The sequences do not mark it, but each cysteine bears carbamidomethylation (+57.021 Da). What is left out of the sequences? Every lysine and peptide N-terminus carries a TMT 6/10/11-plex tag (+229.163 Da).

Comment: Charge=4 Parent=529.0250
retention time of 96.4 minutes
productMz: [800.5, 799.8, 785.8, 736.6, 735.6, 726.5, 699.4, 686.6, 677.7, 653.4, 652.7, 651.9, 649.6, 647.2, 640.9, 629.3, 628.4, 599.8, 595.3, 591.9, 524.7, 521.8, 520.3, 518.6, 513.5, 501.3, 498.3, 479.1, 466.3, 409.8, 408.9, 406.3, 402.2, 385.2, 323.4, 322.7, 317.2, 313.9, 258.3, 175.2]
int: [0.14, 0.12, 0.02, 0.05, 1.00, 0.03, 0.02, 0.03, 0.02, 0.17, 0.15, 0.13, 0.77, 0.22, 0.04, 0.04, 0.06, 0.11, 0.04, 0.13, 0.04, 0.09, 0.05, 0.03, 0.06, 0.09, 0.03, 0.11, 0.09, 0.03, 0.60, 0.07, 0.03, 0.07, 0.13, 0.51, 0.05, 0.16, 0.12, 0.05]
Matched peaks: 175.2 y1, 402.2 y3, 258.3 y4++, 322.7 y5++, 408.9 y7++, 466.3 y8++, 595.3 y10++, 651.9 y11++, 599.8 y16+++, 317.2 b1, 501.3 b3, 406.3 b6++, 591.9 b9++, 649.6 b10++, 735.6 b12++, 799.8 b13++, 647.2 b16+++, 385.2 y3-NH3, 498.3 y4-NH3, 521.8 y9-H2O++, 524.7 prec-H2O++++
Interpretation: SPSPGRLEEDGDELARR
Estimated confidence: high
PTMs: only the fixed ones | Calculated monoisotopic mass: 2112.0762 Da | Matched intensity: 76% | Backbone bonds with an ion: 10 of 16 | Measured neutral mass: 2112.071 Da

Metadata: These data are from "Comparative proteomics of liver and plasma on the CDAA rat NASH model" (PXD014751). Biological source: Rattus norvegicus. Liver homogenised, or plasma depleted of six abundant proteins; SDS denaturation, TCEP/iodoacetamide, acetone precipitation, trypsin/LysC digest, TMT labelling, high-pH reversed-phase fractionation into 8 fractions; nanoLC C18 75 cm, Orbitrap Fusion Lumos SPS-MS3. Experimental condition: strain: Han Wistar (RjHan:WI); time: 12 weeks on diet; diet: CDAA and CSAA animals mixed in one TMT plex. The digestion used trypsin. MS/MS on Orbitrap Fusion Lumos, fragmentation by CID. Fragment masses are of low resolution, good to about 0.5 m/z.